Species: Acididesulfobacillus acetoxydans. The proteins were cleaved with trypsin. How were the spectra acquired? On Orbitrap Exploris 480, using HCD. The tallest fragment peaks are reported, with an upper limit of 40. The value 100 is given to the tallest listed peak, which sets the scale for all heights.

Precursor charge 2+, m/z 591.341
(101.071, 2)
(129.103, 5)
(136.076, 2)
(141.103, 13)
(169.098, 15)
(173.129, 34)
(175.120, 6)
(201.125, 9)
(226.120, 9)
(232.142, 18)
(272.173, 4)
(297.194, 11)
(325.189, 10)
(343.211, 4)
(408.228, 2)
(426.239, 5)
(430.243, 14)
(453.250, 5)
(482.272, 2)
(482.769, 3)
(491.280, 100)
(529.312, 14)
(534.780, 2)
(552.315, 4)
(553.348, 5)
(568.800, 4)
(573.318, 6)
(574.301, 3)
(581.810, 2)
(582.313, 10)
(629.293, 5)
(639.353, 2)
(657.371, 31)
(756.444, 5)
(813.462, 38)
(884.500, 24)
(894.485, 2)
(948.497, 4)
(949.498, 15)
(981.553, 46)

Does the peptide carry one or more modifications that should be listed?
No modifications to list.

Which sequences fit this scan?
TVPAGVQVSAPR
Assignment confidence: high, 99%

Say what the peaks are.
Imm-Q at 101.071 | internal PA-28 at 141.103 | internal PA at 169.098 | a2 at 173.129 | y1 at 175.120 | b2 at 201.125 | internal PAG at 226.120 | y2 at 272.173 | internal VPAG at 325.189 | y3 at 343.211 | b5-18 at 408.228 | b5 at 426.239 | y4 at 430.243 | internal PAGVQ at 453.250 | y10-18(2+) at 482.272 | y10-17(2+) at 482.769 | y10(2+) at 491.280 | y5 at 529.312 | internal PAGVQV at 552.315 | y6 at 657.371 | y7 at 756.444 | y8 at 813.462 | y9 at 884.500 | y10 at 981.553

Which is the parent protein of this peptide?
PSP1 C-terminal domain protein (DEACI_0501, A0A8S0XUY7), residues 303 to 314.

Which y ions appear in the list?
y1, y2, y3, y4, y5, y6, y7, y8, y9 and y10.

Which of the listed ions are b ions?
b2 and b5.

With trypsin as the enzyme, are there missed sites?
There are none.